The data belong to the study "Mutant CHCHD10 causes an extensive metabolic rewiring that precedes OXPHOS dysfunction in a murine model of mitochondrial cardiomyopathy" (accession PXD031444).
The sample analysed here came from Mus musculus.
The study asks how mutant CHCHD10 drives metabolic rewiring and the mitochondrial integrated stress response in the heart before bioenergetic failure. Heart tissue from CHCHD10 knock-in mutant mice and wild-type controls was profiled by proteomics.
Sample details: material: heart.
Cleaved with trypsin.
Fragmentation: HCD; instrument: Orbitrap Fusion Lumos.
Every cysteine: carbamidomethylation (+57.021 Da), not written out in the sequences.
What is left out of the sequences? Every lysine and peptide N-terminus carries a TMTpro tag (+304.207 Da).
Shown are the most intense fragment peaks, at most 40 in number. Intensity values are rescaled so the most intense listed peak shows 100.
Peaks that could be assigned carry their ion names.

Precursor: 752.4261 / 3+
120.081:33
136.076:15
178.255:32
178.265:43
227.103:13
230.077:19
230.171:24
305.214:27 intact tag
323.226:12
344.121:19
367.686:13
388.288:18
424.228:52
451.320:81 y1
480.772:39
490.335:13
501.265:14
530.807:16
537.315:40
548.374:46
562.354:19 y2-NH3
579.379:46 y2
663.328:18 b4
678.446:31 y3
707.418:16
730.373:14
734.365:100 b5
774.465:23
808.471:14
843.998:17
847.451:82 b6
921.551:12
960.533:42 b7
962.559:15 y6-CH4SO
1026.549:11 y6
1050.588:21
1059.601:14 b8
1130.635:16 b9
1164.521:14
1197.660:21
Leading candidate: DDGAAILVAVSNM(+15.99)VQK
ID confidence: firm
Modifications: oxidation on M13 | Monoisotopic mass: 2254.2488 Da | Precursor mass error: +3.4 ppm | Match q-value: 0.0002 | Species: Mus musculus | Measured neutral mass: 2254.256 Da